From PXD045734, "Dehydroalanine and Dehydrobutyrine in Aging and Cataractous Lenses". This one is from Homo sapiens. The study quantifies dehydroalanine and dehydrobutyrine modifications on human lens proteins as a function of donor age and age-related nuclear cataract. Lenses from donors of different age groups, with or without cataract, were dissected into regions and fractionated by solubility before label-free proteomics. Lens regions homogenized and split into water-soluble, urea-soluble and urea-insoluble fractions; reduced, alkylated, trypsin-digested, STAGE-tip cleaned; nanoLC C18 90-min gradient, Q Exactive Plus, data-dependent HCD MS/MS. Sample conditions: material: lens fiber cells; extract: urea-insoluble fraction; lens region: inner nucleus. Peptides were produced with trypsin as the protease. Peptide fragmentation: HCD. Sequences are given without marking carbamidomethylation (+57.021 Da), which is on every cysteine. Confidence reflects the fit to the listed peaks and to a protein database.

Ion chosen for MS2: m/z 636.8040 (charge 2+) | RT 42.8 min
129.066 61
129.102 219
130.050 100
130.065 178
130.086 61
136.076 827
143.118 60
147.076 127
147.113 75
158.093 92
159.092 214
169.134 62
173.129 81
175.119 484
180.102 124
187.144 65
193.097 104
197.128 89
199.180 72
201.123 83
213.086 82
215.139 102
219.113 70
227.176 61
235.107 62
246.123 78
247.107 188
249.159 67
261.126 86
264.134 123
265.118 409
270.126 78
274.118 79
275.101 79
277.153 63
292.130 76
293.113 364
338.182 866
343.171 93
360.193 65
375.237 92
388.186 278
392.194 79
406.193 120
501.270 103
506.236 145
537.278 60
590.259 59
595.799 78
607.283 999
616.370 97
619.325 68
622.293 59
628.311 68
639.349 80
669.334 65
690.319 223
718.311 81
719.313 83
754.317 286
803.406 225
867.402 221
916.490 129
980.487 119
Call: Q(deam)YLLM(ox)PGDYR (almost certain, 98%)
PTMs: deamidation on Q1 and oxidation on M5
Chemical formula: C57H85N13O18S
Backbone bonds with an ion: 6 of 9
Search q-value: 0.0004
Taxon: Homo sapiens
Measured neutral mass: 1271.593 Da
Stretches of unproven order: Q1-Y2, P6-D8
Annotated peaks:
175.119  y1
338.182  y2
607.283  y5
754.317  y6
867.402  y7
980.487  y8
293.113  b2
406.193  b3
158.093  y1-NH3
590.259  y5-NH3
690.319  y6-CH4SO
803.406  y7-CH4SO
916.490  y8-CH4SO
275.101  b2-H2O
388.186  b3-H2O
501.270  b4-H2O
265.118  a2
199.180  internal-LL-CO
227.176  internal-LL
249.159  internal-YL-CO
261.126  internal-LM(ox)
277.153  internal-YL
537.278  internal-YLLM(ox)
136.076  imm Y